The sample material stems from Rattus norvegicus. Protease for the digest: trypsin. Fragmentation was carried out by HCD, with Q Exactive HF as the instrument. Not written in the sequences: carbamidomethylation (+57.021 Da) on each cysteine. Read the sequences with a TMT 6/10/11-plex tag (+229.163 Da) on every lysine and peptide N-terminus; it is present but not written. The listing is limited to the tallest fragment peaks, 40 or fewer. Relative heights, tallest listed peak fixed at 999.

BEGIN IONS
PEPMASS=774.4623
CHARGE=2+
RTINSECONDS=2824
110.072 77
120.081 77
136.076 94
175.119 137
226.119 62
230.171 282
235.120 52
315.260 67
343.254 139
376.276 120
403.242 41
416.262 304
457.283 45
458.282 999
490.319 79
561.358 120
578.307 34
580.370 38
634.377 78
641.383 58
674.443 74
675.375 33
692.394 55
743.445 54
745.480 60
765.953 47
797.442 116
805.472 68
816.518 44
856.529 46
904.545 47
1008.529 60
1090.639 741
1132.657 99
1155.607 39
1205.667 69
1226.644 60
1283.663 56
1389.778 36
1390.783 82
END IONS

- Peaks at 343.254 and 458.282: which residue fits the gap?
  The two peaks differ by 115.028; this matches aspartate (D), residue mass 115.027.

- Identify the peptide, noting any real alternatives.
  LDPHLVLDQLR
ID confidence: near certain

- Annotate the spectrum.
  Imm-H (110.072); y(1) (175.119); whole tag (230.171); int. PH (235.120); a(1) (315.260); b(1) (343.254); b(5)++ (403.242); y(3) (416.262); b(2) (458.282); b(4) (692.394); y(6) (743.445); precursor-NH3++ (765.953); b(5) (805.472); y(7) (856.529); b(6) (904.545); y(9) (1090.639); b(8) (1132.657); y(10) (1205.667)

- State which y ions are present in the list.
  y1, y3, y6, y7, y9 and y10.

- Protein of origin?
  Myosin-10 (Myh10, Q9JLT0), residues 690 to 700; number of other genes with the same peptide: 1.